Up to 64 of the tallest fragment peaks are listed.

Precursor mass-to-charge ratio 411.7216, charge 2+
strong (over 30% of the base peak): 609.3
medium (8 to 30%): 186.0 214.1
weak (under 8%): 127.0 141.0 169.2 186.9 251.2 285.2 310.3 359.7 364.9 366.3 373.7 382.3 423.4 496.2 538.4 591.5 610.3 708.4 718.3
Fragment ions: a2 (186.0) | b2 (214.1) | y2 (310.3) | y4 (538.4) | y5 (609.3) | y5 13C (610.3)
Peptide call: NVADLYK (99%)
Modifications: none; Calculated monoisotopic mass: 821.4283 Da; Matched intensity: 83%; Cleavages seen: 3 of 6; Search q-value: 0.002; Taxon: Bacillus subtilis; Order not fixed by the main ion series: N1-V2, D4-L5, Y6-K7

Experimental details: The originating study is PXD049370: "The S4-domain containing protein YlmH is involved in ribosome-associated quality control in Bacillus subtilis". The sample is from Bacillus subtilis subsp. subtilis str. 168. Sample details: strain: 168; material: cells; medium: LB; extract: anti-FLAG affinity pull-down, in-gel tryptic digest. Proteins were cut into peptides with trypsin. Run on Q Exactive Plus. Fragment tolerance: 0.5 m/z.